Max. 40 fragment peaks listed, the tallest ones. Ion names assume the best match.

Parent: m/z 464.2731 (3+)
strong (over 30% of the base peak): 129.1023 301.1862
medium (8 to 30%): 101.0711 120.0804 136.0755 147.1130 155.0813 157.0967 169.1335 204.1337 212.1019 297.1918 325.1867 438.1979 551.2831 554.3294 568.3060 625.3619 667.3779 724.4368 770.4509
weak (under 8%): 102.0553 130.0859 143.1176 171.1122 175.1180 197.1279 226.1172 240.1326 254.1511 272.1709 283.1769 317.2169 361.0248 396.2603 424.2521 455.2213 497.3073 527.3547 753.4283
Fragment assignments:
  147.1130 y1
  204.1337 y2
  301.1862 y3
  497.3073 y5
  554.3294 y6
  625.3619 y7
  724.4368 y8
  455.2213 b4
  568.3060 b5
  667.3779 b6
  129.1023 y1-H2O
  130.0859 y1-NH3
  283.1769 y3-H2O
  226.1172 b2-H2O
  438.1979 b4-NH3
  551.2831 b5-NH3
  325.1867 b6-H2O++
  143.1176 int(VA-CO)
  155.0813 int(GP)
  169.1335 int(PV-CO)
  171.1122 int(VA)
  197.1279 int(PV)
  212.1019 int(PN)
  254.1511 int(GPV)
  424.2521 int(PNIV)
Putative IDs:
1. DKPNIVVAGPVPGK - 99%
Formula: C63H107N17O18
Monoisotopic mass: 1389.7980 Da
Precursor mass error: -0.4 ppm
Matched intensity: 79%
Bond coverage: 9 of 13
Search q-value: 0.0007
Observed mass: 1389.797 Da
Residues the ladder does not order: D1-N4, P10-V11

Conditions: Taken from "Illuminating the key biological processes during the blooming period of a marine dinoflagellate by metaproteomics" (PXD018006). The sample analysed here came from Prorocentrum donghaiense. Recorded for this sample: material: cells (field phytoplankton); setting: coastal sea, dinoflagellate bloom area; extract: tryptic peptides, high-pH reversed-phase fraction. Protease for the digest: trypsin. Peptides were fragmented with HCD and the spectra were recorded on Q Exactive HF.